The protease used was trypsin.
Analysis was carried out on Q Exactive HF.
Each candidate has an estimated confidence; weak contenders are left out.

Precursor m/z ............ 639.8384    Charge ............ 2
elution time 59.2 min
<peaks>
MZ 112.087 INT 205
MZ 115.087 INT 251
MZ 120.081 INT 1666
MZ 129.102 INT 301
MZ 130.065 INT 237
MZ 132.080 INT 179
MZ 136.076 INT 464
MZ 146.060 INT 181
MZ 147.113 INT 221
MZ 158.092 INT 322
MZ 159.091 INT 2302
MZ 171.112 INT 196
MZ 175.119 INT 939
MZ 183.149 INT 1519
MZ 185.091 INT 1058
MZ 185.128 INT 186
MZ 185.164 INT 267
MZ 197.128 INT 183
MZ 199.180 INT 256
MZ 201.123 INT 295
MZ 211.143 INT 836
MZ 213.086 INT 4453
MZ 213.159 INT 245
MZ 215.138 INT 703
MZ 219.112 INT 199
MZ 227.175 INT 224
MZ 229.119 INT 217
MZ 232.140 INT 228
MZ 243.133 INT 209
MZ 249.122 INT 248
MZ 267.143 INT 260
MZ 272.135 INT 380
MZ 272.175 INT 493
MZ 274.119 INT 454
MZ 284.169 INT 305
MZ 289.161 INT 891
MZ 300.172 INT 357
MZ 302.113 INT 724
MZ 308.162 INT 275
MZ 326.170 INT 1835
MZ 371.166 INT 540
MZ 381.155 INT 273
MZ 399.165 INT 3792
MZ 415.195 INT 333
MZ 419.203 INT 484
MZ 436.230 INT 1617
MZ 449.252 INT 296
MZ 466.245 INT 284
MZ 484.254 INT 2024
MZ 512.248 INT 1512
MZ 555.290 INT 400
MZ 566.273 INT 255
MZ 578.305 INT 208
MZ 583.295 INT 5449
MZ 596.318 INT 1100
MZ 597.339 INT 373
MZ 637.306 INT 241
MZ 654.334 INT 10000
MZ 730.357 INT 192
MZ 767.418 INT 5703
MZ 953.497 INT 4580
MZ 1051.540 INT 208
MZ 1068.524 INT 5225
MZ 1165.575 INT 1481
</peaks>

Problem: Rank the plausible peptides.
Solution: LPDWLAFFGGR (0.99)

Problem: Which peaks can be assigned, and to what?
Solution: immonium R-NH3 (112.087), immonium F (120.081), y1-NH3+ (158.092), immonium W (159.091), y1+ (175.119), a2+ (183.149), int(PD-CO) (185.091), int(LA) (185.128), b2+ (211.143), int(PD) (213.086), int(AF) (219.112), y2+ (232.140), y3-NH3+ (272.135), int(WL-CO) (272.175), int(DW-CO) (274.119), y3+ (289.161), int(WL) (300.172), int(DW) (302.113), b3-H2O+ (308.162), b3+ (326.170), int(PDW) (399.165), int(DWL) (415.195), y4-NH3+ (419.203), y4+ (436.230), a4+ (484.254), b4+ (512.248), y5-NH3+ (566.273), y5+ (583.295), y6-NH3+ (637.306), y6+ (654.334), int(PDWLAF) (730.357), y7+ (767.418), y8+ (953.497), y9+ (1068.524), y10+ (1165.575)

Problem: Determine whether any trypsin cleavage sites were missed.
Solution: No missed sites.